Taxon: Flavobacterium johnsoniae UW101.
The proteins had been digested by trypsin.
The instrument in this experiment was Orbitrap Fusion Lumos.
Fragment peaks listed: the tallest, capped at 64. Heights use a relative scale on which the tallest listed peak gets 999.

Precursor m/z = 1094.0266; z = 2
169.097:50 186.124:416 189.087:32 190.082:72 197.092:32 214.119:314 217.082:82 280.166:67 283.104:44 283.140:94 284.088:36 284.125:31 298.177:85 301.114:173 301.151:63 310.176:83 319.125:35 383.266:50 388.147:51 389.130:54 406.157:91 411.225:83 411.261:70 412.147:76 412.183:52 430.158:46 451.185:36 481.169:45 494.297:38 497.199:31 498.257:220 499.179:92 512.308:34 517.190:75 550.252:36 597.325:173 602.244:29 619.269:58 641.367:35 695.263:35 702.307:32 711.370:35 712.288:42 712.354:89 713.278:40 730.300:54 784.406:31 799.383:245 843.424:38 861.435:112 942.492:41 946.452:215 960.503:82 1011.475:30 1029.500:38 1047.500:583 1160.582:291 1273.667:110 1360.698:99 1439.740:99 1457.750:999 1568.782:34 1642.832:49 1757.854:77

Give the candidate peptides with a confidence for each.
#1 NVSEN(+0.98)GQPSLITFSDVSTYK (99%)

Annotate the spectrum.
1457.750 y13, 1047.500 y9, 186.124 a2, 214.119 b2, 1160.582 y10, 799.383 y7, 498.257 y4, 946.452 y8, 301.114 internal N(+0.98)GQ, 597.325 y5, 1273.667 y11, 1439.740 y13-18, 1360.698 y12, 283.140 b3-18, 712.354 y6, 298.177 internal PSL, 411.225 y3, 310.176 y2, 217.082 internal SE, 1757.854 y16, 411.261 internal PSLI, 280.166 internal PSL-18, 301.151 b3, 389.130 internal SEN(+0.98)G, 730.300 b7, 412.183 b4-18, 1642.832 y15, 430.158 internal EN(+0.98)GQ, 712.288 b7-18, 713.278 b7-17, 451.185 internal TFSD, 512.308 internal PSLIT, 1568.782 y14-17, 702.307 a7, 197.092 b2-17, 189.087 internal ST, 284.125 b3-17, 784.406 y14-18^2, 602.244 b6

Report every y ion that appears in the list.
y2, y3, y4, y5, y6, y7, y8, y9, y10, y11, y12, y13, y15 and y16.

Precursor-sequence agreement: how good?
Theoretical m/z 1094.0262; mass error +0.3 ppm.

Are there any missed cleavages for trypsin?
Missed cleavages: none.